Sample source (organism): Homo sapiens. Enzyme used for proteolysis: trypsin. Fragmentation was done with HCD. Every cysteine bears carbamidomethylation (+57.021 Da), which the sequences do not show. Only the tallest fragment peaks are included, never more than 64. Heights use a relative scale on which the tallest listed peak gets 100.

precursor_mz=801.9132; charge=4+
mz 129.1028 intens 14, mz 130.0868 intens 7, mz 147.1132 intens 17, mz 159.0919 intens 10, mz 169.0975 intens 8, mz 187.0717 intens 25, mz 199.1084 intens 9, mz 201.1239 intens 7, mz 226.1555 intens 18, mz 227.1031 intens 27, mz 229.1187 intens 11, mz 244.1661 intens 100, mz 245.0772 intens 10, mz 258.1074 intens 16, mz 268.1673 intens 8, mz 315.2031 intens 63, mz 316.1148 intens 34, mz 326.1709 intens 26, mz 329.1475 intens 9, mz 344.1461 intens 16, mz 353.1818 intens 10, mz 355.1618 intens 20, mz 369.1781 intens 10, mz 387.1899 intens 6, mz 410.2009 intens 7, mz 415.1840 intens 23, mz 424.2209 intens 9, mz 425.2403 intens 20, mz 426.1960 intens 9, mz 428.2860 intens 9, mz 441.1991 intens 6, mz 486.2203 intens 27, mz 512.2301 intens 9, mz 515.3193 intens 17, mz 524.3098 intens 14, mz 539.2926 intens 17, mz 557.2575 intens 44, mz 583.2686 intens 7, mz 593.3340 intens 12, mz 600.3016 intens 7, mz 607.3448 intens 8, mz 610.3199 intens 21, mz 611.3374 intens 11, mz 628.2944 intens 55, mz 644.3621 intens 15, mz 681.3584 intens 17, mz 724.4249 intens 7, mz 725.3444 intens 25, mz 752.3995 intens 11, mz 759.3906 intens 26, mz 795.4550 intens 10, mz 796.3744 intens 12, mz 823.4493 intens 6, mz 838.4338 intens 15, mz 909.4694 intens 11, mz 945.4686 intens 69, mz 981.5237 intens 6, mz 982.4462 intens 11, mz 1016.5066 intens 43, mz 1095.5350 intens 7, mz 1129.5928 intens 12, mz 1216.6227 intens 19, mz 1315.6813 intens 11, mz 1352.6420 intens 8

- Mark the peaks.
  m/z 147.11: y_1 +K
m/z 244.17: y_2 +P
m/z 315.20: y_3 +A
m/z 428.29: y_4 +L
m/z 515.32: y_5 +S
m/z 644.36: y_6 +E
m/z 759.39: y_7 +D
m/z 945.47: y_8 +W
m/z 1016.51: y_9 +A
m/z 1129.59: y_10 +L
m/z 1216.62: y_11 +S
m/z 1315.68: y_12 +V
m/z 187.07: b_2 +AD
m/z 316.11: b_3 +E
m/z 415.18: b_4 +V
m/z 486.22: b_5 +A
m/z 557.26: b_6 +A
m/z 628.29: b_7 +A
m/z 725.34: b_8 +P
m/z 982.45: b_10 +EQ
m/z 1095.54: b_11 +I
m/z 1352.64: b_14 +AAD
m/z 129.10: y_1-H2O
m/z 130.09: y_1-NH3
m/z 226.16: y_2-H2O
m/z 600.30: y_11-NH3^2+
m/z 387.19: a_4
m/z 169.10: int AP
m/z 199.11: int PE-CO
m/z 201.12: int SL
m/z 227.10: int PE
m/z 229.12: int EV
m/z 245.08: int DE
m/z 258.11: int EQ
m/z 326.17: int DIP
m/z 344.15: int DEV
m/z 355.16: int PEQ
m/z 369.18: int AAPE
m/z 425.24: int PEVV
m/z 426.20: int APEQ
m/z 524.31: int PEVVV
m/z 610.32: int PEQIAA
m/z 611.34: int PEVVVS
m/z 159.09: immonium W

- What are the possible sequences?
  ADEVAAAPEQIAADIPEVVVSLAWDESLAPK
Conf.: 99%

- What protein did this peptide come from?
  Neutrophil defensin 3 (DEFA3, P59666), residues 26 to 56; number of other genes with the same peptide: 1.

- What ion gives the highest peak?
  Ion y_2 is the peak at m/z 244.1661: the last 2 residues (PK), charge 1+.

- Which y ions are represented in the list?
  y1, y2, y3, y4, y5, y6, y7, y8, y9, y10, y11 and y12.

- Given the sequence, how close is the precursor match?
  theoretical_mz=801.9132; error=0.0 ppm.